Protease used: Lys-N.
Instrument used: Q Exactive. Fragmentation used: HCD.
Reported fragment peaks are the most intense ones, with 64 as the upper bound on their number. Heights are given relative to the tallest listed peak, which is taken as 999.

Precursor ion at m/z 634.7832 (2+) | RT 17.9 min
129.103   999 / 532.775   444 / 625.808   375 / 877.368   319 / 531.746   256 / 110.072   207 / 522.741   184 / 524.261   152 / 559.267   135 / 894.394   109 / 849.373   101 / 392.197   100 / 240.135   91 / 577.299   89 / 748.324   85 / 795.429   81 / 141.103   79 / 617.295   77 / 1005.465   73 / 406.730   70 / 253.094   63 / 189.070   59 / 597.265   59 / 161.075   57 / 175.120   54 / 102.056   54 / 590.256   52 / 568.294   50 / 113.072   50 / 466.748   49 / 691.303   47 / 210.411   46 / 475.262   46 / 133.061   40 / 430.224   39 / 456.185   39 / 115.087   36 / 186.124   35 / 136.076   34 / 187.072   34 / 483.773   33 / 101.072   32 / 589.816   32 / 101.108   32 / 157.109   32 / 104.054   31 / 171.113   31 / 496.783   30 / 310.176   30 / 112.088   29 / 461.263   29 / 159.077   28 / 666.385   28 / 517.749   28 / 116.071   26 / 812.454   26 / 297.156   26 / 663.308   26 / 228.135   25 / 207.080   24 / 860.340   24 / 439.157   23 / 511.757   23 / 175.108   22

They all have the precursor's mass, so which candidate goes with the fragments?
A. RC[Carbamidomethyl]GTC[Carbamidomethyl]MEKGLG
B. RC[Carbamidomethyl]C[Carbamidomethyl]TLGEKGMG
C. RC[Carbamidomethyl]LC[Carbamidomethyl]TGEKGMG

C, that is, RC[Carbamidomethyl]LC[Carbamidomethyl]TGEKGMG.

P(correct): 0.99
Fragment assignments:
mz,ion
207.080,y2
392.197,y4
430.224,b3
590.256,b4
691.303,b5
748.324,b6
877.368,b7
1005.465,b8
531.746,b9++
597.265,b10++
189.070,y2-H2O
860.340,b7-NH3
522.741,b9-H2O++
663.308,a5
849.373,a7
101.108,imm K
102.056,imm E
104.054,imm M
112.088,imm R-NH3